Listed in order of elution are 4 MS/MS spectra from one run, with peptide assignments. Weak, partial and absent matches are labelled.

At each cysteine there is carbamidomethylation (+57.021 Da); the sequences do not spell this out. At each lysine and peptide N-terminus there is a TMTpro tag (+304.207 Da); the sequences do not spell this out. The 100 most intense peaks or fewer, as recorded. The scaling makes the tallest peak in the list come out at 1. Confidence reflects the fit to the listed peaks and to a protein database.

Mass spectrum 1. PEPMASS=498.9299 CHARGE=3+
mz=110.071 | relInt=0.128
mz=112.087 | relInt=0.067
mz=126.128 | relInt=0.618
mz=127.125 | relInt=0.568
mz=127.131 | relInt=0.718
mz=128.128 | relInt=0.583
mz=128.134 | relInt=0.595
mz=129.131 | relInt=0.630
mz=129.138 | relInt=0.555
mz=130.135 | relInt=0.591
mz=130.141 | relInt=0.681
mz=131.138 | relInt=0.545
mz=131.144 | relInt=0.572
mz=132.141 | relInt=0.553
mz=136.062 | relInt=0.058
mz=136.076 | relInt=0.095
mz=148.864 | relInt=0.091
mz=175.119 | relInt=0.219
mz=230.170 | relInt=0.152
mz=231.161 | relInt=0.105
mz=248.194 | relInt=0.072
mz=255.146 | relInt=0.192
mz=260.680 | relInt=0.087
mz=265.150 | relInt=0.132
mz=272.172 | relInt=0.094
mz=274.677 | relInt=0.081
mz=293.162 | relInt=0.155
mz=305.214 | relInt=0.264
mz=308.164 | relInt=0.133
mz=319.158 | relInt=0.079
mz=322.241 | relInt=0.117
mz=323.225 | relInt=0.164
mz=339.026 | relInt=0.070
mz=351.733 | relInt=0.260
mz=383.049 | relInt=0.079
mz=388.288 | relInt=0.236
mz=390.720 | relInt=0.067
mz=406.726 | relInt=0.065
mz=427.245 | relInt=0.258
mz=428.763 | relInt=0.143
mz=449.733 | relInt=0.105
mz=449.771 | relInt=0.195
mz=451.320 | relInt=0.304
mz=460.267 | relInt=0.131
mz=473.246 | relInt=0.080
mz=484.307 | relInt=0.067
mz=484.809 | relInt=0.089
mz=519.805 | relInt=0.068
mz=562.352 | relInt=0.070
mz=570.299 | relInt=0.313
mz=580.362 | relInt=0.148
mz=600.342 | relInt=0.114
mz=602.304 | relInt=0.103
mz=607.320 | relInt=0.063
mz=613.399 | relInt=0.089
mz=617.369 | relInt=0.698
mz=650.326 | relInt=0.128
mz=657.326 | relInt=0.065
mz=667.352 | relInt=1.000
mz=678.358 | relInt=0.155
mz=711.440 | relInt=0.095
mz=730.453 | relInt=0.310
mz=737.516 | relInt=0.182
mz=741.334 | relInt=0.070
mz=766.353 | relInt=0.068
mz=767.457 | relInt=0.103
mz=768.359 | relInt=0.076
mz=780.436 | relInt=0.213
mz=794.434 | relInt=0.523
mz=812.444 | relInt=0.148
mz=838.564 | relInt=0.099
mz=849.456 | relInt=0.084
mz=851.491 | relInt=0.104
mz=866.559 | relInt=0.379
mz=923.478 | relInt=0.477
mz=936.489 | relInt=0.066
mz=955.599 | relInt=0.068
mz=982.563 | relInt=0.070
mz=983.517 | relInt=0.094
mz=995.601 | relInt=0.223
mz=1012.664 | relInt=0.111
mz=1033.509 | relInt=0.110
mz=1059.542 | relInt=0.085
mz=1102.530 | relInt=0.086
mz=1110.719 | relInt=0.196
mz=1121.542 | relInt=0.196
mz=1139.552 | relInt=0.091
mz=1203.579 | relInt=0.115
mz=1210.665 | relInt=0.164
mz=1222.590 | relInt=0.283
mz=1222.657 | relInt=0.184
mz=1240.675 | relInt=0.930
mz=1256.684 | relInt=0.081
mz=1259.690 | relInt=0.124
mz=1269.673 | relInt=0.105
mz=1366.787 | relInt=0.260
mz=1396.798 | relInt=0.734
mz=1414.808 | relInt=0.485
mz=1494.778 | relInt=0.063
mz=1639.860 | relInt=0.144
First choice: RSS[+79.9663]LPPNSPR (highly likely); RS[+79.9663]SLPPNSPR (less likely)
Same sequence; the site is what is uncertain.
Modified residues: phosphorylation on S3
Fragment matches, taking the likeliest candidate: 112.087 = Imm-R-NH3, 126.128 = reporter ion, 127.125 = reporter ion, 127.131 = reporter ion, 128.128 = reporter ion, 128.134 = reporter ion, 129.131 = reporter ion, 129.138 = reporter ion, 130.135 = reporter ion, 130.141 = reporter ion, 131.138 = reporter ion, 131.144 = reporter ion, 132.141 = reporter ion, 175.119 = y1+, 231.161 = b1++, 255.146 = y2-NH3+, 272.172 = y2+, 274.677 = b2++, 305.214 = cleaved tag, 390.720 = y7++, 473.246 = y4+, 519.805 = b7-H3PO4++, 570.299 = y5+, 617.369 = b3-H3PO4+, 650.326 = y6-NH3+, 667.352 = y6+, 730.453 = b4-H3PO4+, 780.436 = y7+, 849.456 = y8-H3PO4+, 936.489 = y9-H3PO4+, 1494.778 = precursor+

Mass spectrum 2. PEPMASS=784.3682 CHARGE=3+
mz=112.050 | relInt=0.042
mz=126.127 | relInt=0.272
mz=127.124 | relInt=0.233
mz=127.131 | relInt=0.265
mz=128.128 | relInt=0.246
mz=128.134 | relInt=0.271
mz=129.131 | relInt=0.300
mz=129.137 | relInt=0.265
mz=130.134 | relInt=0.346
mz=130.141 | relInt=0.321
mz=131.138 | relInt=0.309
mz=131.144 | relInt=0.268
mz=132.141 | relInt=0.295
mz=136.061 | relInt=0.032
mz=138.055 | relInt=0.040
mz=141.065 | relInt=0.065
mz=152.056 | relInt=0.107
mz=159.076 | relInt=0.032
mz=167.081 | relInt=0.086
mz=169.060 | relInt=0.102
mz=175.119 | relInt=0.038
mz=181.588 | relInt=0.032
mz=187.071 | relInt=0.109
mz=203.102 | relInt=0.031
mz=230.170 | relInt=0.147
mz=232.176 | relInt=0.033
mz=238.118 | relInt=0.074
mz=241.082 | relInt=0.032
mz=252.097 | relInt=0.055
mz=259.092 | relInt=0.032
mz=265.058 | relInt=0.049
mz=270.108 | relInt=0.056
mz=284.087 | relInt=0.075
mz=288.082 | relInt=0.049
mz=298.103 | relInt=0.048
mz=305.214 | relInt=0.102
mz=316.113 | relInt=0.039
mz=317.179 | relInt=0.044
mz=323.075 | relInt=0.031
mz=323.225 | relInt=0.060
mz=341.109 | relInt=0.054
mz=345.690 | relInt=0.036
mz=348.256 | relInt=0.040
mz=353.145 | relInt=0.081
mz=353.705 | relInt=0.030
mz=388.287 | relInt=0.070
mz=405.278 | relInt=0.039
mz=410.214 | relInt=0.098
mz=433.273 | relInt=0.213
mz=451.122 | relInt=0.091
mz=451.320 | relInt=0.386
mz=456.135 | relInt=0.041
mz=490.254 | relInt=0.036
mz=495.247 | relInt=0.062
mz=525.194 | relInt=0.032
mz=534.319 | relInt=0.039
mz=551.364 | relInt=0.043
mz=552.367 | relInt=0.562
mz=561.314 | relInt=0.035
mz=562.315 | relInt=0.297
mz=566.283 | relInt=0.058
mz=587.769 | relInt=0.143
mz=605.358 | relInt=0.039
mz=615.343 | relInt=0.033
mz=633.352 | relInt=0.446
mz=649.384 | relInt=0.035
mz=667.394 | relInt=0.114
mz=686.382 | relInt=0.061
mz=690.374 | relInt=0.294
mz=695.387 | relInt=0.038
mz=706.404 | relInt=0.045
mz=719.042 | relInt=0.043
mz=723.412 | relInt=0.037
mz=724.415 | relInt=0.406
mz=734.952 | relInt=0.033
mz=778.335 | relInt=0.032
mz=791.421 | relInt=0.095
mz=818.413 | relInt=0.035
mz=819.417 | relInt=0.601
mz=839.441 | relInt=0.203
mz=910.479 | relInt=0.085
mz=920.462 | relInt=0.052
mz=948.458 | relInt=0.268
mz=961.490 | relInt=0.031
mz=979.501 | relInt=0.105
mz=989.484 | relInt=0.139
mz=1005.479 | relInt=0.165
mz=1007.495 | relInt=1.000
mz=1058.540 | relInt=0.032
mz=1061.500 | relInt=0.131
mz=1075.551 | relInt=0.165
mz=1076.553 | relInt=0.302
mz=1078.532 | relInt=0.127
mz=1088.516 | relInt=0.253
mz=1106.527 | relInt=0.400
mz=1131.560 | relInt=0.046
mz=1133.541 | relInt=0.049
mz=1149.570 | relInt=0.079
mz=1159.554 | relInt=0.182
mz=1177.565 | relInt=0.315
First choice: QEAGEEGTAPS[+79.9663]AN[+0.9840]GDTK (highly likely)
Modified residues: phosphorylation on S11 and deamidation on N13
Fragment matches: 126.127 = reporter ion, 127.124 = reporter ion, 127.131 = reporter ion, 128.128 = reporter ion, 128.134 = reporter ion, 129.131 = reporter ion, 129.137 = reporter ion, 130.134 = reporter ion, 130.141 = reporter ion, 131.138 = reporter ion, 131.144 = reporter ion, 132.141 = reporter ion, 141.065 = int(GT-H2O), 159.076 = int(GT), 169.060 = int(GE-H2O), 187.071 = int(GE), 241.082 = int(EE-H2O), 259.092 = int(EE), 265.058 = int(PS[+79.9663]), 288.082 = int(N[+0.9840]GD), 298.103 = int(GEE-H2O), 305.214 = cleaved tag, 316.113 = int(GEE), 353.705 = y4-H2O++, 405.278 = a1+, 433.273 = b1+, 451.122 = int(PS[+79.9663]AN[+0.9840]), 451.320 = y1+, 490.254 = y7-H3PO4++, 534.319 = a2+, 552.367 = y2+, 562.315 = b2+, 587.769 = y8++, 605.358 = a3+, 615.343 = b3-H2O+, 633.352 = b3+, 649.384 = y3-H2O+, 667.394 = y3+, 690.374 = b4+, 706.404 = y4-H2O+, 724.415 = y4+, 791.421 = a5+, 819.417 = b5+, 839.441 = y5+, 910.479 = y6+, 920.462 = a6+, 948.458 = b6+, 979.501 = y7-H3PO4+, 1005.479 = b7+, 1076.553 = y8-H3PO4+, 1078.532 = a8+, 1088.516 = b8-H2O+, 1106.527 = b8+, 1149.570 = a9+, 1159.554 = b9-H2O+, 1177.565 = b9+

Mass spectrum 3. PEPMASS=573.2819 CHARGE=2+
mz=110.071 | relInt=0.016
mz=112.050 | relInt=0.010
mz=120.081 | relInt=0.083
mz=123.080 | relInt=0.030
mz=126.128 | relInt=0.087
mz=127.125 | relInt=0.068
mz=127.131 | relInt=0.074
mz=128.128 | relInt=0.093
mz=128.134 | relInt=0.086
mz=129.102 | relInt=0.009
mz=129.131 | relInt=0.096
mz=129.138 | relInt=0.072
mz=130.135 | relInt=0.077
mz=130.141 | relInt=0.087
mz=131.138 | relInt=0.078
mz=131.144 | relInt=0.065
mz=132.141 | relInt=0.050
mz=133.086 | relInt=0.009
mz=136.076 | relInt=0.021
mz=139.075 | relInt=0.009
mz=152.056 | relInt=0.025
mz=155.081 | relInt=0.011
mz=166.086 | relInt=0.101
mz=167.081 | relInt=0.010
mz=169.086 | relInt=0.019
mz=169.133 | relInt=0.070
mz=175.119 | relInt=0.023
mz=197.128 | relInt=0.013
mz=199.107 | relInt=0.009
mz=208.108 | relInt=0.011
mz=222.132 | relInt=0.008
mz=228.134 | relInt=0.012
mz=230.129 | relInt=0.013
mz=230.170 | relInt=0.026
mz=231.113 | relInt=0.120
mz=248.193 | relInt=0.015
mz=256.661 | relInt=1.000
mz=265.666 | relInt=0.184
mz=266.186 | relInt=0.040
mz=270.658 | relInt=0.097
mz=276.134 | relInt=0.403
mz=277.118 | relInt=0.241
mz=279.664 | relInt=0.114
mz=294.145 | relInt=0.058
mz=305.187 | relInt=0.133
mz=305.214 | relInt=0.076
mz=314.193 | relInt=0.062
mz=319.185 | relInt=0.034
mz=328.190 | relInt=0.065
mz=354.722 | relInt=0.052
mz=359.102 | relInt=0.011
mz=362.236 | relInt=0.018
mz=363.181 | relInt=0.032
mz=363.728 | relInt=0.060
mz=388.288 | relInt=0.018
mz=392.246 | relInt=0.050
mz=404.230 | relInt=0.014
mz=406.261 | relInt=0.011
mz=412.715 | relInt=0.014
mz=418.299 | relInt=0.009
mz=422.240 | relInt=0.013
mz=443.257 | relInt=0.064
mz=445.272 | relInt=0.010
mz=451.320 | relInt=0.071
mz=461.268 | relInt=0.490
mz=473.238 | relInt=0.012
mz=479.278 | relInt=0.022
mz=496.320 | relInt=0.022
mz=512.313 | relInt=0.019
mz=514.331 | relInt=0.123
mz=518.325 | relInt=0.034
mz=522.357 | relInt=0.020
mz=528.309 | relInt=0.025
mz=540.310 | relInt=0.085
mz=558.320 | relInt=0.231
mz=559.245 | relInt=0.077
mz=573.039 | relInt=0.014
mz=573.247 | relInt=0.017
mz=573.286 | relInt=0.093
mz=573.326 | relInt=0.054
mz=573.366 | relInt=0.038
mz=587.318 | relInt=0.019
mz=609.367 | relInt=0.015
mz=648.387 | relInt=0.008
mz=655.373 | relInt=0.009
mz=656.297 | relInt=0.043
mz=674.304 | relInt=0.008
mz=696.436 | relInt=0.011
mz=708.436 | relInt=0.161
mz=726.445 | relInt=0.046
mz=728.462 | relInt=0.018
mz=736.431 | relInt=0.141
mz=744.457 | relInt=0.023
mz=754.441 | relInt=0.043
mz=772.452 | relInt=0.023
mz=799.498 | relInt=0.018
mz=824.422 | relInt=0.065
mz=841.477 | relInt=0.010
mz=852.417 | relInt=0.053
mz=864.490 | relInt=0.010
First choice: SS[+79.9663]PPVQF (almost certain)
Modified residues: phosphorylation on S2
Specificity: one end was not made by the enzyme
Fragment matches: 120.081 = Imm-F, 126.128 = reporter ion, 127.125 = reporter ion, 127.131 = reporter ion, 128.128 = reporter ion, 128.134 = reporter ion, 129.131 = reporter ion, 129.138 = reporter ion, 130.135 = reporter ion, 130.141 = reporter ion, 131.138 = reporter ion, 131.144 = reporter ion, 132.141 = reporter ion, 166.086 = y1+, 276.134 = y2-H2O+, 277.118 = y2-NH3+, 294.145 = y2+, 305.214 = cleaved tag, 392.246 = b1+, 422.240 = int(PPVQ), 461.268 = b2-H3PO4+, 473.238 = y4-NH3+, 558.320 = b3-H3PO4+, 559.245 = b2+, 587.318 = y5+, 655.373 = b4-H3PO4+, 656.297 = b3+, 754.441 = b5-H3PO4+, 824.422 = a5+, 852.417 = b5+

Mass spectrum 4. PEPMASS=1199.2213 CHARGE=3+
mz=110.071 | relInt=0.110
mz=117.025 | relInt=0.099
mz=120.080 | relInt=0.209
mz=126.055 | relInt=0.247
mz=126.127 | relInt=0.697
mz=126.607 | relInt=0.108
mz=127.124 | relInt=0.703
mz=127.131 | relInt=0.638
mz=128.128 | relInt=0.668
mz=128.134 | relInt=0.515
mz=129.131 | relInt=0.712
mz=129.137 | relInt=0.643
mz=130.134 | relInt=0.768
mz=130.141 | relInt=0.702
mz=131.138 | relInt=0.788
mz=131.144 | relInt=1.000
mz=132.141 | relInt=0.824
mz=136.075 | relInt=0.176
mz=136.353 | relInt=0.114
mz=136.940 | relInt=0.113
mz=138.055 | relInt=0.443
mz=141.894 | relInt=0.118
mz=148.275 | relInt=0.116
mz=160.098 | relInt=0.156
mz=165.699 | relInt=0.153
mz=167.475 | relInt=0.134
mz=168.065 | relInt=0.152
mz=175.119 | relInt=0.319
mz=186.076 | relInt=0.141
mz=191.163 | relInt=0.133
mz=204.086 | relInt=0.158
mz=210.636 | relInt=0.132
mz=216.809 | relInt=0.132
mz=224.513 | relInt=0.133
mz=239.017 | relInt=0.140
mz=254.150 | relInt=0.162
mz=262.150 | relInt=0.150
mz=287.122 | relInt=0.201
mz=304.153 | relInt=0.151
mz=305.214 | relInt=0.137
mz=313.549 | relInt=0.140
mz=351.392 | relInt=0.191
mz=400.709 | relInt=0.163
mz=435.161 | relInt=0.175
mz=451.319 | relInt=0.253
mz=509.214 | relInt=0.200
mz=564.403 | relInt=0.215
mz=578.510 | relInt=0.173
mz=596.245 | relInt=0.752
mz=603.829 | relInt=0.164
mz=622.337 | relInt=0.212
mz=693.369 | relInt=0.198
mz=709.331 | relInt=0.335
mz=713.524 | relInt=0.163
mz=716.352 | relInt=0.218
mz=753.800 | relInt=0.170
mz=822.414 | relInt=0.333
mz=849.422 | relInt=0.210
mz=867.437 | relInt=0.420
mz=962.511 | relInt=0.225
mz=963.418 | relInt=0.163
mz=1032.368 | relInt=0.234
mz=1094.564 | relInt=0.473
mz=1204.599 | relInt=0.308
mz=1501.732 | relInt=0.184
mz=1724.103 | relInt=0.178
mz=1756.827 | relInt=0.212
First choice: SETASSLNTS[+79.9663]NANIFQNYAM[+15.9949]EVLISSCSR at M+1 (about even); SETASSLNT[+79.9663]SNANIFQNYAM[+15.9949]EVLISSCSR at M+1 (less likely); SETASSLNTSNANIFQNY[+79.9663]AM[+15.9949]EVLISSCSR at M+1 (less likely)
Same sequence; the site is what is uncertain.
Fragment matches, taking the likeliest candidate: 120.080 = Imm-F, 126.127 = reporter ion, 127.124 = reporter ion, 127.131 = reporter ion, 128.128 = reporter ion, 128.134 = reporter ion, 129.131 = reporter ion, 129.137 = reporter ion, 130.134 = reporter ion, 130.141 = reporter ion, 131.138 = reporter ion, 131.144 = reporter ion, 132.141 = reporter ion, 136.075 = Imm-Y, 175.119 = y1+, 262.150 = y2+, 305.214 = cleaved tag, 509.214 = y4+, 596.245 = y5+, 622.337 = b3+, 693.369 = b4+, 709.331 = y6+, 822.414 = y7+, 849.422 = b6-H2O+, 867.437 = b6+, 962.511 = b7-H2O+, 1094.564 = b8+, 1204.599 = y11-CH4SO+, 1756.827 = y15-CH4SO+

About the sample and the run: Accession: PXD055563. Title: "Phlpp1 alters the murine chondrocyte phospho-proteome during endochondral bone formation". Sample species: Mus musculus. Sample conditions: material: chondrocytes; extract: phosphopeptide enriched (Fe-NTA); fraction: 03. The peptides come from proteins digested with trypsin. For these measurements the instrument was Orbitrap Fusion Lumos.